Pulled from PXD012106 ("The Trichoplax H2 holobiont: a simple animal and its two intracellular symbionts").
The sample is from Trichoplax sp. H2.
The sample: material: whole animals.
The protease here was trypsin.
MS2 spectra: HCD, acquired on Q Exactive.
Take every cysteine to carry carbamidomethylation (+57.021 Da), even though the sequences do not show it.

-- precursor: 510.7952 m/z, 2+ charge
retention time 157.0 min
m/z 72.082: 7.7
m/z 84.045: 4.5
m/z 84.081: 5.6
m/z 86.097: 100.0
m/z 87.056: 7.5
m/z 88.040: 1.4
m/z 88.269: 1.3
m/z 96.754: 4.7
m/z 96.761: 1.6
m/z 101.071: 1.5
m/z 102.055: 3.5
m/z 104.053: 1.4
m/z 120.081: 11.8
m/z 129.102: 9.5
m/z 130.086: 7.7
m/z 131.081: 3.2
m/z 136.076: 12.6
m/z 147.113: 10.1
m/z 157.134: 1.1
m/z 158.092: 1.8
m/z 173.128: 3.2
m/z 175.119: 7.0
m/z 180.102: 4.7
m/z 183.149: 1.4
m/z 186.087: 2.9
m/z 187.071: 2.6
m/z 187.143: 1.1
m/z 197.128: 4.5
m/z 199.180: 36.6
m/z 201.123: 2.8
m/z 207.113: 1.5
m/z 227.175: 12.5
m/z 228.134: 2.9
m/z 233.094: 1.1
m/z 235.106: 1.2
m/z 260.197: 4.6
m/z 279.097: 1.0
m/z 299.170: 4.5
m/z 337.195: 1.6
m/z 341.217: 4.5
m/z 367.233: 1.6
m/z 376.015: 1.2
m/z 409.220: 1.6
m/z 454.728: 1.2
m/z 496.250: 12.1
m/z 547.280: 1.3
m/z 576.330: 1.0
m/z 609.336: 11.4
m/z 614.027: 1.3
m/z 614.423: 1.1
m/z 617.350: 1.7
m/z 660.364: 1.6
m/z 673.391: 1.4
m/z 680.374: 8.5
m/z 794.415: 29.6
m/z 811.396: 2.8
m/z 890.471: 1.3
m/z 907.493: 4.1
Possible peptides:
* ILNALSYAR 99%
Modifications: none | Molecular formula: C46H77N13O13 | Calculated monoisotopic mass: 1019.5764 Da | Bond coverage: 7 of 8 | Neutral mass: 1019.576 Da | Order not fixed by the main ion series: Y7-A8
Identified fragments:
  86.097 immonium L/I
  87.056 immonium N
  136.076 immonium Y
  158.092 y1-NH3+
  173.128 internal-LS-CO
  175.119 y1+
  186.087 internal-NA
  199.180 a2+
  201.123 internal-LS
  207.113 internal-YA-CO
  227.175 b2+
  228.134 internal-LN
  235.106 internal-YA
  299.170 internal-LNA
  341.217 b3+
  409.220 y3+
  496.250 y4+
  609.336 y5+
  680.374 y6+
  794.415 y7+
  890.471 y8-NH3+
  907.493 y8+